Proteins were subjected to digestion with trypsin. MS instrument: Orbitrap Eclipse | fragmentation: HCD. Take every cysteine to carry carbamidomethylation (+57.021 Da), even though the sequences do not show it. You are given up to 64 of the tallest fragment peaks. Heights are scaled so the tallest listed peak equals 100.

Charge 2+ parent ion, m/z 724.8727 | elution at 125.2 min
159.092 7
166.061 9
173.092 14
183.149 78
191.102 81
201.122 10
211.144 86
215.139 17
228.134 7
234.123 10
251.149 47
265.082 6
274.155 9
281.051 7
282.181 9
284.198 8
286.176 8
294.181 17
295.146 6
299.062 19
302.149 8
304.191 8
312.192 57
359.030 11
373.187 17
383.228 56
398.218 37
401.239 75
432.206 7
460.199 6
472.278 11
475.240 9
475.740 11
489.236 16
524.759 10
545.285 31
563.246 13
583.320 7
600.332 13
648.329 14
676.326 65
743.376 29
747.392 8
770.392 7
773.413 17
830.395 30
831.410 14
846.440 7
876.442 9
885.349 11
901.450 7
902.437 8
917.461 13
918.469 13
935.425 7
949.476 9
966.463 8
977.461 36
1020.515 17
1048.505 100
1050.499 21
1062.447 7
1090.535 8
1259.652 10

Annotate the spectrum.
y2 +TA at 191.102, y4 +PL at 401.239, y5 +A at 472.278, y8 +PGF at 773.413, b2 +LH at 251.149, b3 +F at 398.218, b4 +F at 545.285, b5 +M at 676.326, b7 +PG at 830.395, b8 +F at 977.461, b8²⁺ at 489.236, b9 +A at 1048.505, b9²⁺ at 524.759, y2-H2O at 173.092, y3-H2O at 286.176, y4-H2O at 383.228, a5 at 648.329, a8 at 949.476, a9 at 1020.515, int. PL-CO at 183.149, int. PL at 211.144, int. LT at 215.139, int. APL at 282.181, int. PLT-H2O at 294.181, int. FF at 295.146, int. PGF at 302.149, int. PLT at 312.192, int. PGFA at 373.187, int. HFFM at 563.246, int. PGFAPL at 583.320

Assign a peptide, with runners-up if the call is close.
LHFFMPGFAPLTA
Confidence: 99%

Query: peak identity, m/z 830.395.
That peak, m/z 830.395, is b7: the first 7 residues (LHFFMPG), charge 1+.

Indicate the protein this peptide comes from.
Melanocyte-stimulating hormone receptor (LOC100760055, A0A9J7GWH7), residues 681 to 693 (not unique: other genes encoding it, 6).

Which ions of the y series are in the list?
y2, y4, y5 and y8.